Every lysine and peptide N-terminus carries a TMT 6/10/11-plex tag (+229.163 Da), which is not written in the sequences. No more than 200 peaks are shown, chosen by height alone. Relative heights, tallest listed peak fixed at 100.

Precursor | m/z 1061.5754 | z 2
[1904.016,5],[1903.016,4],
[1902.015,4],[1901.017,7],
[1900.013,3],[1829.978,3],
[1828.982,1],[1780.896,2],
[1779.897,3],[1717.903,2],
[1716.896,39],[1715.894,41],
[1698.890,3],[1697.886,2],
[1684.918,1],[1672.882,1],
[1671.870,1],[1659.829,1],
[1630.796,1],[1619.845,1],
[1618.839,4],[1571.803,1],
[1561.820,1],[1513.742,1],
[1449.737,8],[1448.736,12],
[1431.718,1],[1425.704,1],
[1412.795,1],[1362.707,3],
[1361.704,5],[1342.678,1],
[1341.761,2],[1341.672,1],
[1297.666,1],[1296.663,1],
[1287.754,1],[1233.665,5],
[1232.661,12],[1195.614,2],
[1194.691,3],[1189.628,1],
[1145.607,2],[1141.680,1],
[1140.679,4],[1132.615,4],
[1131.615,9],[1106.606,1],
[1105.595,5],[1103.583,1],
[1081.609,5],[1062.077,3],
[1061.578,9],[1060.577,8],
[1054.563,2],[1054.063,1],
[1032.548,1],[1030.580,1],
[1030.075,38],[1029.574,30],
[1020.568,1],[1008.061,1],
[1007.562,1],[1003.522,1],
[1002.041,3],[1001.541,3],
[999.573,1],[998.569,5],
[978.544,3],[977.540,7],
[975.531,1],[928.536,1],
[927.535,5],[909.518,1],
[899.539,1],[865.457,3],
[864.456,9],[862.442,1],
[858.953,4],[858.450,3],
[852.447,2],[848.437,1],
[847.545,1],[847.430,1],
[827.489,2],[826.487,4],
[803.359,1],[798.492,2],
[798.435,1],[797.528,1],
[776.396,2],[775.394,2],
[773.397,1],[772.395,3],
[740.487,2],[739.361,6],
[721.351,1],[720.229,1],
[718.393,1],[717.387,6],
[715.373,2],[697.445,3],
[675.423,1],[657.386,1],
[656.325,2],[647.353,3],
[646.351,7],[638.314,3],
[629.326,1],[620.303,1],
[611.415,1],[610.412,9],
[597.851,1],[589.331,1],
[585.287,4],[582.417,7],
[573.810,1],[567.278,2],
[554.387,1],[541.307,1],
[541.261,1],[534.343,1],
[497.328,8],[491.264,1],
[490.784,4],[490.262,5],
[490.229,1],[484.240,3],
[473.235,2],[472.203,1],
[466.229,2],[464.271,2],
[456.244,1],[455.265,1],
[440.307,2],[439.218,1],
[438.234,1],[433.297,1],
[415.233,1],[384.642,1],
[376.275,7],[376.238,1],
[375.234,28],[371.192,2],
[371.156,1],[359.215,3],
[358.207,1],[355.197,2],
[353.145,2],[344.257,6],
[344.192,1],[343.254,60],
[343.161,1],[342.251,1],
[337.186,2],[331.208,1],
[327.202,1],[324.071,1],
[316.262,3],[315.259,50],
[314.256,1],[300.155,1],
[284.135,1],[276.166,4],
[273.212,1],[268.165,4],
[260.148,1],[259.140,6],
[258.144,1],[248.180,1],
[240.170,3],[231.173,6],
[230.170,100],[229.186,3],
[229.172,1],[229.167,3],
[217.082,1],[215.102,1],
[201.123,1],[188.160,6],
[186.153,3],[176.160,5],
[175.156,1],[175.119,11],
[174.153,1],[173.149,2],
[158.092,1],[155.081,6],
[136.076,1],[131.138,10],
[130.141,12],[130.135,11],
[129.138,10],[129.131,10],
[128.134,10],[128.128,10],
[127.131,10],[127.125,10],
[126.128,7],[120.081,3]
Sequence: LPGISETAM[Oxidation]IFAGVDVTR
Assignment confidence: near certain, 99%
Formula: C91[13C]4H157N22[15N]O29S | Theoretical neutral mass: 2121.1343 Da | Precursor mass error: +0.9 ppm | Explained intensity: 79% | Bond coverage: 17 of 17 | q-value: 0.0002 | Protein: Succinate dehydrogenase [ubiquinone] flavoprotein subunit, mitochondrial (SdhA, Q94523) | Residues: 377-394 | Protein's organism: Drosophila melanogaster | Measured neutral mass: 2121.136 Da | Order taken from the database: none
Marked peaks: 120.081 [Imm-F], 126.128 [reporter], 127.125 [reporter], 127.131 [reporter], 128.128 [reporter], 128.134 [reporter], 129.131 [reporter], 129.138 [reporter], 130.135 [reporter], 130.141 [reporter], 131.138 [reporter], 158.092 [y1-NH3], 175.119 [y1], 230.170 [intact tag], 231.173 [intact tag iso1], 258.144 [internal GIS], 259.140 [y2-NH3], 268.165 [internal PGI], 276.166 [y2], 315.259 [a1], 316.262 [a1 iso1], 343.161 [internal AGVD], 343.254 [b1], 344.257 [b1 iso1], 355.197 [internal PGIS], 358.207 [y3-NH3], 371.192 [internal GVDV], 375.234 [y3], 376.238 [y3 iso1], 440.307 [b2], 473.235 [y4-NH3], 484.240 [internal PGISE], 490.262 [y4], 491.264 [y4 iso1], 497.328 [b3], 582.417 [a4], 585.287 [internal PGISET], 589.331 [y5], 610.412 [b4], 611.415 [b4 iso1], 629.326 [y6-NH3], 646.351 [y6], 647.353 [y6 iso1], 697.445 [b5], 717.387 [y7], 718.393 [y7 iso1], 798.492 [a6], 826.487 [b6], 827.489 [b6 iso1], 847.430 [y8-NH3], 864.456 [y8], 865.457 [y8 iso1], 899.539 [a7], 909.518 [b7-H2O], 927.535 [b7], 928.536 [b7 iso1], 977.540 [y9], 978.544 [y9 iso1], 998.569 [b8], 999.573 [b8 iso1], 1029.574 [prec-CH4SO++], 1030.075 [prec-CH4SO++ iso1], 1030.580 [prec-CH4SO++ iso2], 1060.577 [y10-CH4SO], 1061.578 [prec++], 1062.077 [prec++ iso1], 1081.609 [b9-CH4SO], 1131.615 [y11-CH4SO], 1132.615 [y11-CH4SO iso1], 1145.607 [b9], 1194.691 [b10-CH4SO], 1195.614 [y11], 1232.661 [y12-CH4SO], 1233.665 [y12-CH4SO iso1], 1296.663 [y12], 1297.666 [y12 iso1], 1341.761 [b11-CH4SO], 1361.704 [y13-CH4SO], 1362.707 [y13-CH4SO iso1], 1412.795 [b12-CH4SO], 1425.704 [y13], 1448.736 [y14-CH4SO], 1449.737 [y14-CH4SO iso1], 1561.820 [y15-CH4SO], 1618.839 [y16-CH4SO], 1619.845 [y16-CH4SO iso1], 1715.894 [y17-CH4SO], 1716.896 [y17-CH4SO iso1], 1717.903 [y17-CH4SO iso2], 1779.897 [y17], 1780.896 [y17 iso1], 1828.982 [b16-H2O]

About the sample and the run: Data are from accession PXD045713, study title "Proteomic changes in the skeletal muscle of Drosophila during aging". This sample is of Drosophila melanogaster origin. Conditions of this sample: run type: fraction series; strain: w1118; material: thorax (skeletal muscle), male; mixed conditions: age 1 week and 8 weeks; fraction: 12. Proteins were digested with trypsin. Data were collected with HCD fragmentation on Orbitrap Fusion.